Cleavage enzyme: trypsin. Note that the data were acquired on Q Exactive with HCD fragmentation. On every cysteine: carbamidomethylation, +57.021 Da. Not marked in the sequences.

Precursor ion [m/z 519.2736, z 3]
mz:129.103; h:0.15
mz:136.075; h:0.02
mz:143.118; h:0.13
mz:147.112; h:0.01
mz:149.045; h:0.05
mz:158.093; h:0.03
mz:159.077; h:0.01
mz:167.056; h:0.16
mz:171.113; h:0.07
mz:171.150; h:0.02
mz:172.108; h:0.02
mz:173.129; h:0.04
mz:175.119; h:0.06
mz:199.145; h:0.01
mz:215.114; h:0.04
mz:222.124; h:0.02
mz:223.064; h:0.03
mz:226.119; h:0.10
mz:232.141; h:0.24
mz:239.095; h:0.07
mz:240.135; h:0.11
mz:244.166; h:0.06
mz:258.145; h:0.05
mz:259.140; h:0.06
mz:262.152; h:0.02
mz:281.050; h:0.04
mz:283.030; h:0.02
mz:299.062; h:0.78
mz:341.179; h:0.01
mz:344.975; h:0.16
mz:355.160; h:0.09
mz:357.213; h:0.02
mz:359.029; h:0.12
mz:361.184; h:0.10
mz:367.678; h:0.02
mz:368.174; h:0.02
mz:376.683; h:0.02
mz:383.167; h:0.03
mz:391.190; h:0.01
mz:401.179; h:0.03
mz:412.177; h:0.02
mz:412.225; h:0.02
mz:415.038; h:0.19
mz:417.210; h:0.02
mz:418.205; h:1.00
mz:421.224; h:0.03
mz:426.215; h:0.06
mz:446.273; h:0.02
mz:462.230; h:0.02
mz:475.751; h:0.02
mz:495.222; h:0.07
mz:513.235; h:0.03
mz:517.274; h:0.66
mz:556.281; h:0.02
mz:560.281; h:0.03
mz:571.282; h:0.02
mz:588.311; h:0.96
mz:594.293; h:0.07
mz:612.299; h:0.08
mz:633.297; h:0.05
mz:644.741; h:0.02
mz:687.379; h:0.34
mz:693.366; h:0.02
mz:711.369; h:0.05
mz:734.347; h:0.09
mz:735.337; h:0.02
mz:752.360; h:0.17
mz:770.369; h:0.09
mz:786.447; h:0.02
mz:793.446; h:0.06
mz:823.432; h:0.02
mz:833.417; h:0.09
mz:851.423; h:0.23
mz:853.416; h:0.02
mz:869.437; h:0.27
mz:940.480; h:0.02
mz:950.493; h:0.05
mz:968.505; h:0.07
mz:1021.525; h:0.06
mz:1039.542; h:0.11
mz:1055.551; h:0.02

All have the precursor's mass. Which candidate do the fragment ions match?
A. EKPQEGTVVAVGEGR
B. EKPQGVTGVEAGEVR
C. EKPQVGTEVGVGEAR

Option A. Ion types: b and y; matched: 15 for A, 2 for B and 6 for C.

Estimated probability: 99%
Peak annotations: y4 418.205, y6 588.311, y5 517.274, y7 687.379, b8 869.437, y2 232.141, b8-H2O 851.423, b7-H2O 752.360, int. VA-CO 143.118, b2-H2O 240.135, b10 1039.542, y3 361.184, int. PQ 226.119, b7 770.369, int. PQE 355.160, b5 612.299, b5-H2O 594.293, int. VA 171.113, b9 968.505, b10-H2O 1021.525, y1 175.119, b8-H2O^2+ 426.215, y5^2+ 259.140, b2 258.145, b9-H2O 950.493, y2-NH3 215.114, y4-NH3 401.179, y1-NH3 158.093, y8 786.447, int. VV-CO 171.150, y11-H2O 1055.551, int. GTVV 357.213, b9-H2O^2+ 475.751, b7-H2O^2+ 376.683, y6-NH3 571.282, int. VV 199.145, int. GT 159.077